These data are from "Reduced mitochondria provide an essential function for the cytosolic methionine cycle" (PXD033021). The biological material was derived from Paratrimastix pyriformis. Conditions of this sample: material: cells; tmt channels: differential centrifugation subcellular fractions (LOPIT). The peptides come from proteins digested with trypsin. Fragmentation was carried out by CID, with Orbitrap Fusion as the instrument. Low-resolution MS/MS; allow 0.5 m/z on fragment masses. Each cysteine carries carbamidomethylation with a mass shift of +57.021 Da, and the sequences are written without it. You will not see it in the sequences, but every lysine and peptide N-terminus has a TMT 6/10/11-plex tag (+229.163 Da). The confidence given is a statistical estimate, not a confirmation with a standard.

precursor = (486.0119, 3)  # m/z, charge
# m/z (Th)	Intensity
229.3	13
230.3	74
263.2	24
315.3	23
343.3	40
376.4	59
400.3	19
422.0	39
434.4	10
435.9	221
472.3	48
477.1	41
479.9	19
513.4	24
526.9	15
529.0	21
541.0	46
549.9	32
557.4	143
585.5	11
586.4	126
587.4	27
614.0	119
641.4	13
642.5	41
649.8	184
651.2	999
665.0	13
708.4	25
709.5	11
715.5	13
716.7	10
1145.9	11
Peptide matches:
- LGLKPLK, 99%
PTMs: only the fixed ones
Chemical formula: C61[13C]12H129N12[15N]3O14
Theoretical neutral mass: 1455.0157 Da
Precursor mass error: -1.3 ppm
Bond coverage: 5 of 6
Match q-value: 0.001
Observed mass: 1455.014 Da
Labelled peaks:
m/z 315.3: a1
m/z 343.3: b1
m/z 376.4: y1
m/z 400.3: b2
m/z 435.9: b4²⁺
m/z 513.4: b3
m/z 529.0: y5²⁺
m/z 541.0: b6²⁺
m/z 557.4: y6²⁺
m/z 586.4: y3
m/z 587.4: y3 iso1